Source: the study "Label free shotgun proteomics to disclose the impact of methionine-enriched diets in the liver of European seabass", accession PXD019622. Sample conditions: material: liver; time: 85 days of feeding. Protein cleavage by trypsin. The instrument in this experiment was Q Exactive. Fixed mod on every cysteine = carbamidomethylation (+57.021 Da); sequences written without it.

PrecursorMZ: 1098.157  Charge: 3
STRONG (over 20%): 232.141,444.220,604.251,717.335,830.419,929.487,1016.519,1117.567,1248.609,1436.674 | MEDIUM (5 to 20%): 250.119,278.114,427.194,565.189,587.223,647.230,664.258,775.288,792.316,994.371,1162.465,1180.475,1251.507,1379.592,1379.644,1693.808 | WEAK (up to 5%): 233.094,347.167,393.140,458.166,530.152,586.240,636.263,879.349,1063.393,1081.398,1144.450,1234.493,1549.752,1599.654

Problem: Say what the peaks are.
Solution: 232.141 = y2, 233.094 = internal-MT, 250.119 = a2, 278.114 = b2, 347.167 = y3, 393.140 = b3, 427.194 = y4-NH3, 444.220 = y4, 565.189 = b5, 586.240 = y5-H2O, 587.223 = y5-NH3, 604.251 = y5, 636.263 = a6, 647.230 = b6-NH3, 664.258 = b6, 717.335 = y6, 775.288 = b7-NH3, 792.316 = b7, 830.419 = y7, 879.349 = b8, 929.487 = y8, 994.371 = b9, 1016.519 = y9, 1063.393 = b10-H2O, 1081.398 = b10, 1117.567 = y10, 1162.465 = b11-H2O, 1180.475 = b11, 1234.493 = b12-NH3, 1248.609 = y11, 1251.507 = b12, 1379.644 = y12, 1436.674 = y13, 1549.752 = y14, 1599.654 = b15, 1693.808 = y16

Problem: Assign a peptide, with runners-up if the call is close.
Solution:
1. NYDGDVQSDSVAQGYGSLGMMTSVLICPDGR (99%)

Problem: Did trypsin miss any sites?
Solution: None present.

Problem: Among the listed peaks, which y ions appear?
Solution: y2, y3, y4, y5, y6, y7, y8, y9, y10, y11, y12, y13, y14 and y16.